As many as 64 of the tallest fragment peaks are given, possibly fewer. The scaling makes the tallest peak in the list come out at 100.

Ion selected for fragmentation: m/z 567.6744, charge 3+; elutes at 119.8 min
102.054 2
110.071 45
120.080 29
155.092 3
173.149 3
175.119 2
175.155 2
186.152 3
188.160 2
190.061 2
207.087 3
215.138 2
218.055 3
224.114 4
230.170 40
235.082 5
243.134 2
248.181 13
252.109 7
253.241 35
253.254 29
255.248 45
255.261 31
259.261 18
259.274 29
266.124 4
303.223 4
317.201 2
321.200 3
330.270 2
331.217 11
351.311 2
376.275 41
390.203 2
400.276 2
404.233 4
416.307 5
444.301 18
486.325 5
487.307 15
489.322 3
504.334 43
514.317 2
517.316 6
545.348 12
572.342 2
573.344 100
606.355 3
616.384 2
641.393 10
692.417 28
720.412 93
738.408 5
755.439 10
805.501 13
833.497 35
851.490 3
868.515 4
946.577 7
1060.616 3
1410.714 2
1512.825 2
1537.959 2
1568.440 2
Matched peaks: 573.344 b3; 720.412 b4; 110.071 immonium H; 504.334 y2; 376.275 y1; 230.170 whole tag; 833.497 b5; 120.080 immonium F; 692.417 a4; 444.301 b2; 487.307 y2-NH3; 805.501 a5; 545.348 a3; 331.217 b1; 641.393 y3; 755.439 y4; 252.109 internal NH; 946.577 b6; 738.408 y4-NH3; 416.307 a2; 486.325 y2-H2O; 868.515 y5; 303.223 a1; 266.124 internal HQ; 224.114 internal NH-CO; 321.200 y3++; 1060.616 b7; 851.490 y5-NH3; 243.134 internal LE; 102.054 immonium E; 390.203 internal LEF; 215.138 internal LE-CO
Plausible peptides:
  [TMT6plex]-TLEFILNHQK[TMT6plex]: 0.99
Modified residues: a TMT 6/10/11-plex tag on the N-terminus and a TMT 6/10/11-plex tag on K10
Calculated monoisotopic mass: 1700.0027 Da
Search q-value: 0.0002
Protein's organism: Mytilus galloprovincialis
Neutral mass: 1700.001 Da
Residues whose order the peaks leave open: none

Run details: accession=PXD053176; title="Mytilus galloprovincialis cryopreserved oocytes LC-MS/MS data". Derived from Mytilus galloprovincialis. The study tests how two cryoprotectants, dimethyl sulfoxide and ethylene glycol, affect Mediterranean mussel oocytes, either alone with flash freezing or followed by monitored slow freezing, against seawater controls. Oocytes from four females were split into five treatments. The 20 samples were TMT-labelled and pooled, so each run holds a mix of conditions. The sample: material: oocytes; multiplexed conditions: seawater control, DMSO 1.5 M, ethylene glycol 1.5 M, each cryoprotectant with flash freezing or monitored slow freezing; fraction: 7. The protein sample was treated with trypsin for digestion. The data come from LTQ Orbitrap Elite.